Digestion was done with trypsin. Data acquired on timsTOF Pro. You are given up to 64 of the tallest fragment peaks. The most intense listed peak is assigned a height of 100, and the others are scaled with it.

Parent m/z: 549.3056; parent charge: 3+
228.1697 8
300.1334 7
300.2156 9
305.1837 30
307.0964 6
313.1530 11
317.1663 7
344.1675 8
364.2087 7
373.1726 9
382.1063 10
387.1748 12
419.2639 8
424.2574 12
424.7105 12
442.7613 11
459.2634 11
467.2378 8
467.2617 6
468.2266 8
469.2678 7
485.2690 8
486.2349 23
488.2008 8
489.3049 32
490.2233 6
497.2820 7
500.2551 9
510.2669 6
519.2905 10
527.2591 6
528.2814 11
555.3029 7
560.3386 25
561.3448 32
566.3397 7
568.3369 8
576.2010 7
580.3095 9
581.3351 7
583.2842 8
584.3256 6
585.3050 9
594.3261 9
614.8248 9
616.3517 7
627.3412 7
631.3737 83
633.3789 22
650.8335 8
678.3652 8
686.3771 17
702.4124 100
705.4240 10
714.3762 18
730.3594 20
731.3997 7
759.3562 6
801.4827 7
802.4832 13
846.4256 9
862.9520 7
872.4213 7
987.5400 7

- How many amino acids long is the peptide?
  Residues: 17.

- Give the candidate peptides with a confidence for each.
    TLLMSPAMVAAAALTGK (99%)

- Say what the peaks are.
  305.18 → y3
459.26 → b4
489.30 → y5
528.28 → b5-H2O
560.34 → y6
594.33 → y13^2
631.37 → y7
650.83 → y14-H2O^2
702.41 → y8
714.38 → b7
801.48 → y9

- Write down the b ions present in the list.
  b4 and b7.

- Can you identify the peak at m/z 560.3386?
  m/z 560.3386: y6, the last 6 residues (AALTGK), charge 1+.

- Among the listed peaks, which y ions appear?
  y3, y5, y6, y7, y8, y9 and y13.